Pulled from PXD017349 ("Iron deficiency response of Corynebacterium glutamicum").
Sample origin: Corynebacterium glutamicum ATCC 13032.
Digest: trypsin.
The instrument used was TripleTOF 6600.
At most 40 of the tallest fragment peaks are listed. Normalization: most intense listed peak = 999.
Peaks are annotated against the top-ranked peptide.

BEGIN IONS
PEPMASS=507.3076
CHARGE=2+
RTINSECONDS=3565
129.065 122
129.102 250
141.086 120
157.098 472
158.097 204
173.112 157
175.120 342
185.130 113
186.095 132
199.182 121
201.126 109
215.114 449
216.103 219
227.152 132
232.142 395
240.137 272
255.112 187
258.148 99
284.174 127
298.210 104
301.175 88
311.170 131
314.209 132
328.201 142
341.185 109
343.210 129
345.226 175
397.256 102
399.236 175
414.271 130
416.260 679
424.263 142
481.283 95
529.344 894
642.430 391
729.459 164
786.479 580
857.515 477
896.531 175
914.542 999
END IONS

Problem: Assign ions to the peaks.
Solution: y_1 (175.12), y_2 (232.14), y_3 (345.23), y_4 (416.26), y_5 (529.34), y_6 (642.43), y_7 (729.46), y_8 (786.48), y_9 (857.52), y_10 (914.54), b_2 (157.10), y_2-NH3 (215.11), y_3-NH3 (328.20), y_4-NH3 (399.24), y_10-H2O (896.53), a_2 (129.10), internal GA (129.07), internal LA (185.13), internal LLA (298.21), internal SLL (314.21)

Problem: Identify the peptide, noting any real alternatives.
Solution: VGAGSLLAIGR [very high, 99%]

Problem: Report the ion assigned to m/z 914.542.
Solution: What appears at m/z 914.542 is y_10, namely the last 10 residues (GAGSLLAIGR), charge 1+.

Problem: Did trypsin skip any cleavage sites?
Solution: No missed sites.

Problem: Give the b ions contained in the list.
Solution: b2.